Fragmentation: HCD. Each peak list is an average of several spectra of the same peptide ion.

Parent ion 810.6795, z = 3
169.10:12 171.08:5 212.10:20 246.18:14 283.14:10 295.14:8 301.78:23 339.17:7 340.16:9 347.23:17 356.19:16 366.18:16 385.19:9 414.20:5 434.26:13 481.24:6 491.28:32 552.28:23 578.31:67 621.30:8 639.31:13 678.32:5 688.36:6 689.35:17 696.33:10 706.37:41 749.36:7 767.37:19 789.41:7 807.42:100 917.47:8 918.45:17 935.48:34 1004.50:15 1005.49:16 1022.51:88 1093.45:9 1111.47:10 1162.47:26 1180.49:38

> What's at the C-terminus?
Lysine, K.

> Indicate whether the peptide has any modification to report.
Yep: phosphorylation on S14.

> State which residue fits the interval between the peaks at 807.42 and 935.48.
With a residue mass of 128.06, glutamine (Q) matches the gap of 128.06.

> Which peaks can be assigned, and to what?
246.18 y2+ | 347.23 y3+ | 434.26 y4+ | 491.28 y5+ | 578.31 y6+ | 706.37 y7+ | 807.42 y8+ | 935.48 y9+ | 1022.51 y10+ | 169.10 b2+ | 283.14 b3+ | 481.24 b5+ | 552.28 b6+ | 639.31 b7+ | 696.33 b8+ | 767.37 b9+ | 688.36 y7-H2O+ | 689.35 y7-NH3+ | 789.41 y8-H2O+ | 917.47 y9-H2O+ | 918.45 y9-NH3+ | 1004.50 y10-H2O+ | 1005.49 y10-NH3+ | 366.18 b4-H2O+ | 621.30 b7-H2O+ | 678.32 b8-H2O+ | 749.36 b9-H2O+ | 1093.45 b13-NH3+ | 212.10 internal PN

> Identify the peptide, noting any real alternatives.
{"APNTPASGANGDGS(ph)MSQTQSGSTVK": "90%"}

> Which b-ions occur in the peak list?
b2, b3, b5, b6, b7, b8 and b9.